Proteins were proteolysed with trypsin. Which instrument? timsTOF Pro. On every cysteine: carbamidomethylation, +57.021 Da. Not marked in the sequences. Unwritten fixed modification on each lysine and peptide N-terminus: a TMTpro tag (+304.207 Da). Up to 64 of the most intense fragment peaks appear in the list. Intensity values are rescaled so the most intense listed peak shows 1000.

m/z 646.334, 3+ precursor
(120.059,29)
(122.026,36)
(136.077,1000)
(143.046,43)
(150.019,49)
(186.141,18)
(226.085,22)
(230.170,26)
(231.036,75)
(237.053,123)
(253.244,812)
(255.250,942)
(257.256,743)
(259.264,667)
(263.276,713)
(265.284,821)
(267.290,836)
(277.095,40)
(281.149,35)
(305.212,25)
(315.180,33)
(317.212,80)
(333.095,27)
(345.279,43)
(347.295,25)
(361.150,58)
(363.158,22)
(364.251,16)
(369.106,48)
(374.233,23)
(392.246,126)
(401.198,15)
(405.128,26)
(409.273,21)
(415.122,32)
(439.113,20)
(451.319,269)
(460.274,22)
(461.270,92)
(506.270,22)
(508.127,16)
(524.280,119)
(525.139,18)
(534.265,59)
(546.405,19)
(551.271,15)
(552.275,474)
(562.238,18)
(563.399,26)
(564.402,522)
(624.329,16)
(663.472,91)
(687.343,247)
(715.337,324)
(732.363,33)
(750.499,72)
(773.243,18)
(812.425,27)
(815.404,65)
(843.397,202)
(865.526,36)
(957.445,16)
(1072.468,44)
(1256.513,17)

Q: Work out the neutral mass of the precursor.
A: Neutral mass = 3 × (m/z − 1.00728) = 1935.980 Da.

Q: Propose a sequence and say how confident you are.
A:
#1 SCYQNDDSVLK [very high, 99%]

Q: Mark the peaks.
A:
y_1: 451.319
y_2: 564.402
y_3: 663.472
y_4: 750.499
y_5: 865.526
b_1: 392.246
b_2: 552.275
b_3: 715.337
b_4: 843.397
b_5: 957.445
b_6: 1072.468
b_2-H2O: 534.265
b_8-H2O: 1256.513
a_1: 364.251
a_2: 524.280
a_3: 687.343
a_4: 815.404
Y immonium: 136.077
tag ion: 305.212

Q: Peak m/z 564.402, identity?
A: Assignment for m/z 564.402: y_2, i.e. the last 2 residues (LK), charge 1+.